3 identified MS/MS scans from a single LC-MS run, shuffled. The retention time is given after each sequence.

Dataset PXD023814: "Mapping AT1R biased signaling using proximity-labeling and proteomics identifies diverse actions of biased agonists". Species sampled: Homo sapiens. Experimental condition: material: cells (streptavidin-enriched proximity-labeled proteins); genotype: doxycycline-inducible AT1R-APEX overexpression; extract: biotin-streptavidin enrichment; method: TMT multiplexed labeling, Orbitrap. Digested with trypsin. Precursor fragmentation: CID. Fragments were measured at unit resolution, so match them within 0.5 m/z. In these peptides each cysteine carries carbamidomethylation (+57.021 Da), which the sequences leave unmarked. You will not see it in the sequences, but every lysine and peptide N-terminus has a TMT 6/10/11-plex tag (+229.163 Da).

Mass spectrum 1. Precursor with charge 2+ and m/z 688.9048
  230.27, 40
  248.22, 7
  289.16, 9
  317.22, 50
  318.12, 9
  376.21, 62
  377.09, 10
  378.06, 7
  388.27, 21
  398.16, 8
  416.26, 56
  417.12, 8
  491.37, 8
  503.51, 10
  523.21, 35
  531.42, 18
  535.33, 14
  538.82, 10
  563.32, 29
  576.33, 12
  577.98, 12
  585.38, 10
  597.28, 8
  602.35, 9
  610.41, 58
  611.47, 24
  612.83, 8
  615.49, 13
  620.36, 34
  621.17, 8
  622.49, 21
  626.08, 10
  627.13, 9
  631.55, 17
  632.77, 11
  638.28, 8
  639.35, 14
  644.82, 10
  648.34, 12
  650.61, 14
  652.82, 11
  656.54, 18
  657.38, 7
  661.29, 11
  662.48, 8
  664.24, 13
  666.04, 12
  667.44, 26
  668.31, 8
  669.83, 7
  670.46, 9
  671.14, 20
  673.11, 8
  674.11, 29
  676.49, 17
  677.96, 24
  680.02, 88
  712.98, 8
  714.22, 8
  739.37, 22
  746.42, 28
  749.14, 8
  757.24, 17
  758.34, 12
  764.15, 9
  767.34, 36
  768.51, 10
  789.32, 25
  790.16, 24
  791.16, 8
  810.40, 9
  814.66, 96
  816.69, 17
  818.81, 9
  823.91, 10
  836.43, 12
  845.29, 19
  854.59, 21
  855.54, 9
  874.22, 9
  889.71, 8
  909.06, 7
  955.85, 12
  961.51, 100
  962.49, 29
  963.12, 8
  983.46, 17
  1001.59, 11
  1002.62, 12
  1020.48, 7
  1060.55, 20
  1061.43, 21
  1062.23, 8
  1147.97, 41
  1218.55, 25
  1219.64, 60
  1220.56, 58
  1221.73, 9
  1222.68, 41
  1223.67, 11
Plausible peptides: {"SVFGFSFK": "99%"}
Ion assignments: {"y6+": 961.51, "precursor-H2O++": 680.02, "y1+": 376.21, "y3+": 610.41, "b2+": 416.26, "b1+": 317.22, "b5+": 767.34, "y2+": 523.21, "b4+": 620.36, "y6+ iso1": 962.49, "b3+": 563.32, "y3+ iso1": 611.47, "y4-H2O+ or a5+": 739.37, "b6+": 854.59, "a2+": 388.27, "y7+": 1060.55, "b7-H2O+": 983.46, "a3+": 535.33, "b6-H2O+": 836.43, "b7+": 1001.59, "b5+ iso1": 768.51, "y1+ iso1": 377.09, "b4-H2O+": 602.35, "a1+": 289.16, "b6+ iso1": 855.54, "b2+ iso1": 417.12, "b2-H2O+": 398.16, "b4+ iso1": 621.17}
tR = 72.7 min

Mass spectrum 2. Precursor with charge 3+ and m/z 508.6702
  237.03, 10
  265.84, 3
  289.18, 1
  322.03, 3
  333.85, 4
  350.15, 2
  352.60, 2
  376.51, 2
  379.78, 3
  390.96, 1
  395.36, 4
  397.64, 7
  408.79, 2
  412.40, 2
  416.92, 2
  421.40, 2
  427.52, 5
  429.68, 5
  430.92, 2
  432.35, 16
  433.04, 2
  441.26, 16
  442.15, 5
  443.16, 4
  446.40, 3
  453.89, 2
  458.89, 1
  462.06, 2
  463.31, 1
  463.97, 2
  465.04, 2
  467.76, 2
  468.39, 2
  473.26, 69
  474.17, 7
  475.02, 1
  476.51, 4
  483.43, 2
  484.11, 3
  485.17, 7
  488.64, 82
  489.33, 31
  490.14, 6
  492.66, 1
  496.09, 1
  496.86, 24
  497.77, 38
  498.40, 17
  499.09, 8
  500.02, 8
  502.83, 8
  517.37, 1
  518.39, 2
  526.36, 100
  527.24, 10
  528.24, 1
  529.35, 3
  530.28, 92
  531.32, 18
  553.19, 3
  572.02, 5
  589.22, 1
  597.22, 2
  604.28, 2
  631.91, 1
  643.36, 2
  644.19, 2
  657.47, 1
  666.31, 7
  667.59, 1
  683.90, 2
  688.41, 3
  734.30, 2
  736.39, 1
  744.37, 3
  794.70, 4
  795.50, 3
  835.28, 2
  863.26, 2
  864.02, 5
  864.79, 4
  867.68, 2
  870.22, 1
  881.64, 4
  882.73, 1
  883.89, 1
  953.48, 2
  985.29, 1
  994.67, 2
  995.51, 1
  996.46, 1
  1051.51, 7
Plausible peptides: {"PLILQSLGPK": "99%"}
Ion assignments: {"b8++": 526.36, "y3+": 530.28, "b7-H2O++": 488.64, "y2+": 473.26, "b7++": 497.77, "y3+ iso1": 531.32, "b6-H2O++": 432.35, "b6++": 441.26, "y2++": 237.03, "precursor-H2O+++": 502.83, "b4+": 666.31, "y2+ iso1": 474.17, "b8+": 1051.51, "b5++": 397.64, "y6++": 429.68, "b6+": 881.64, "b3+": 553.19, "b7+": 994.67, "b7+ iso1": 995.51, "b6+ iso1": 882.73}
tR = 68.8 min

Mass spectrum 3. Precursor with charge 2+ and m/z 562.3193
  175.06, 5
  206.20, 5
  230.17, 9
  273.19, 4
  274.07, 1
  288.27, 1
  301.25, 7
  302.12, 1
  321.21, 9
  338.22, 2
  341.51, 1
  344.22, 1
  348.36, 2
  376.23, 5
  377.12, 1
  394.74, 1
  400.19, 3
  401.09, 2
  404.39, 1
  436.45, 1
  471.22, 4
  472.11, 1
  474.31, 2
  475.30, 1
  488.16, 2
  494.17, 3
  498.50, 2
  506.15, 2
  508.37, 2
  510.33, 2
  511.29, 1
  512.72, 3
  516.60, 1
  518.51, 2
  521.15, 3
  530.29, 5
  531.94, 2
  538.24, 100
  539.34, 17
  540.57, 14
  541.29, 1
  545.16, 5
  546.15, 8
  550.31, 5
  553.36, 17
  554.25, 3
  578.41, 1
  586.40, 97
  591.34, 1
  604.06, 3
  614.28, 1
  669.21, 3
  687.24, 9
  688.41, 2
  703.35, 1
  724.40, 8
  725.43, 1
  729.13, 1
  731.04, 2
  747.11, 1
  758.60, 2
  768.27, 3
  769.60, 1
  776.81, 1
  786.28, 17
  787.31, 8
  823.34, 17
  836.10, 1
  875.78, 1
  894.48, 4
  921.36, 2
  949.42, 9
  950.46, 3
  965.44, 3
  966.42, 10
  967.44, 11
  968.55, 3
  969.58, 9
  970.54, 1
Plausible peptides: {"AVADTVYR": "99%"}
Ion assignments: {"y4+": 538.24, "b4+": 586.40, "precursor-H2O++": 553.36, "y4+ iso1": 539.34, "b6+": 786.28, "y7+": 823.34, "y2-NH3+": 321.21, "b5+": 687.24, "b7+": 949.42, "y6+": 724.40, "b6+ iso1": 787.31, "b1+": 301.25, "y1+": 175.06, "a1+": 273.19, "b3+": 471.22, "b2+": 400.19, "b6-H2O+": 768.27, "b7+ iso1": 950.46, "y4-NH3+": 521.15, "b5-H2O+": 669.21, "y2+": 338.22, "b5+ iso1": 688.41, "y6+ iso1": 725.43, "b3+ iso1": 472.11}
tR = 11.6 min